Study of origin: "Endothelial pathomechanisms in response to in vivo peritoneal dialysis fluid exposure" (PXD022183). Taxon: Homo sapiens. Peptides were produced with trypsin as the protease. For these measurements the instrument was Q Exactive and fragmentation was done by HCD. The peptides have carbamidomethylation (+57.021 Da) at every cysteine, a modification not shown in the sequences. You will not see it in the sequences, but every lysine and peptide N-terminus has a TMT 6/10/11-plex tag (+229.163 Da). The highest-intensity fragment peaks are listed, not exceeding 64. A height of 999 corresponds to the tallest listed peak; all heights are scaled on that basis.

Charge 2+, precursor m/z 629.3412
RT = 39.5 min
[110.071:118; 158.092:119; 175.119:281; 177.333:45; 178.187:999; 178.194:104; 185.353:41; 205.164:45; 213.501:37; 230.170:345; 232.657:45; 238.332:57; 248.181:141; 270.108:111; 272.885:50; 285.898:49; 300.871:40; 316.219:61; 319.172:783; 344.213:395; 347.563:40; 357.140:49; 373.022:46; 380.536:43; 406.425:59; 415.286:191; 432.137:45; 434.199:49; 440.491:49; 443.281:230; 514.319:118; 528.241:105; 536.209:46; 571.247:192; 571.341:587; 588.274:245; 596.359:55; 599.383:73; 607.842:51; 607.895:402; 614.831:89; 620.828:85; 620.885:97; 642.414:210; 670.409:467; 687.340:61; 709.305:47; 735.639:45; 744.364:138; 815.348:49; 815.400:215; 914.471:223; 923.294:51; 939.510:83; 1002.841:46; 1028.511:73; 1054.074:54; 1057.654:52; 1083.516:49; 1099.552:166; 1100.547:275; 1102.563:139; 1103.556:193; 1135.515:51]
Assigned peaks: 175.119: y(1), 319.172: y(3), 434.199: y(4), 588.274: y(6), 687.340: y(7), 744.364: y(8), 815.400: y(9), 914.471: y(10), 344.213: b(1), 443.281: b(2), 514.319: b(3), 571.341: b(4), 670.409: b(5), 939.510: b(8), 158.092: y(1)-NH3, 571.247: y(6)-NH3, 316.219: a(1), 415.286: a(2), 642.414: a(5), 620.828: precursor-NH3^2+, 270.108: int. PGD, 357.140: int. PGDS, 230.170: cleaved tag
Potential peptides:
- NVAGVPGDSGR [near certain, 99%]
Modifications: only the fixed ones | Formula: C49[13C]4H89N16[15N]O18 | Theoretical neutral mass: 1256.6676 Da | Mass error: +0.2 ppm | Share of listed intensity explained: 55% | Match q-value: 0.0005 | Source protein: Hexokinase-3 (HK3, P52790) | Protein positions: 698-708 | Species: Homo sapiens | Observed mass: 1256.668 Da | Order taken from the database: P6-G7, S9-G10